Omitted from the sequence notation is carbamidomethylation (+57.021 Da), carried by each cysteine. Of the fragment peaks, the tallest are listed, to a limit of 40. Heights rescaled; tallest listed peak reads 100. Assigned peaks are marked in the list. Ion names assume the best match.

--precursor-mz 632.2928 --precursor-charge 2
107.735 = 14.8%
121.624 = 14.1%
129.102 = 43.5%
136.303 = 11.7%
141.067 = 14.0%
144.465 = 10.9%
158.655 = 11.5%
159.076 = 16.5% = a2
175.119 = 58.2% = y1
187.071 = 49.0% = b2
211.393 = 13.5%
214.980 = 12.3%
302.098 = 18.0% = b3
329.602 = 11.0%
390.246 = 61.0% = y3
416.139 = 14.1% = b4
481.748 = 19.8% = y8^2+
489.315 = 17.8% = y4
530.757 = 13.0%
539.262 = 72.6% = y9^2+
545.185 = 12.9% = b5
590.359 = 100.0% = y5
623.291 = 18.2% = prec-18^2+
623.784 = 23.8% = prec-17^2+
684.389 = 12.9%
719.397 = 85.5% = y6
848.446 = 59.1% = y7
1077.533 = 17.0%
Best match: ADDNEETVSKR
Certainty: 99%
Chemical formula: C49H82N16O23; Precursor error: -2.2 ppm; Residues whose order the peaks leave open: A1-D2, S9-K10

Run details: Proteins were proteolysed with trypsin.